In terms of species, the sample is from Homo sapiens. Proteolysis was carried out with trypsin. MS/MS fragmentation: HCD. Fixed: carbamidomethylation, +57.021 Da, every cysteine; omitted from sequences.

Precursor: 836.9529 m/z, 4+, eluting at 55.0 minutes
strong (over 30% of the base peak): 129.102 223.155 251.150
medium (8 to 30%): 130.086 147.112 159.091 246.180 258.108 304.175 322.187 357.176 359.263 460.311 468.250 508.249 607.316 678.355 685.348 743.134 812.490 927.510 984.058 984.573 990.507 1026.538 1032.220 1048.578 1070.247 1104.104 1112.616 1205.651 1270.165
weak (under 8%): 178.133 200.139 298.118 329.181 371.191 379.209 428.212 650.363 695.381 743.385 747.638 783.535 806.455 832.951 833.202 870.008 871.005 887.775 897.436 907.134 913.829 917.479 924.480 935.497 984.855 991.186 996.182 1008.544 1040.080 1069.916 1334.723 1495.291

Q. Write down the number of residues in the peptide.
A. Number of residues: 29.

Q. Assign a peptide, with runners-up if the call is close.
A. HLAGEVAKEWQELDDAEKVQREPLLTLVK
Estimated probability: 99%

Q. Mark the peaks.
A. y1-H2O = 129.10, y1-NH3 = 130.09, y1 = 147.11, immonium W = 159.09, int(AK) = 200.14, a2 = 223.16, y2 = 246.18, b2 = 251.15, int(QE) = 258.11, b3-H2O = 304.18, b3 = 322.19, int(AKE) = 329.18, int(AGEV) = 357.18, y3 = 359.26, int(QEL) = 371.19, b4 = 379.21, y4 = 460.31, b9^2 = 468.25, b5 = 508.25, b6 = 607.32, a7 = 650.36, b7 = 678.36, y7 = 783.54, b8 = 806.46, y14^2 = 812.49, y15^2 = 870.01, b9-H2O = 917.48, y16^2 = 927.51, b9 = 935.50, y17^2 = 984.06, b26^3 = 996.18, y26^3 = 1008.54, y27^3 = 1032.22, y18-NH3^2 = 1040.08, y18^2 = 1048.58, y28^3 = 1069.92, y28^3 isotope = 1070.25, y19-NH3^2 = 1104.10, y19^2 = 1112.62, y20^2 = 1205.65, y21^2 = 1270.17

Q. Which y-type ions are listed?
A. y1, y2, y3, y4, y7, y14, y15, y16, y17, y18, y19, y20, y21, y26, y27 and y28.

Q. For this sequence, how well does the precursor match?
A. Theory gives m/z 836.9517; the error is then +1.5 ppm.

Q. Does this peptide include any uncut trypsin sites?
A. Uncut after K8, K18 and R21; total 3.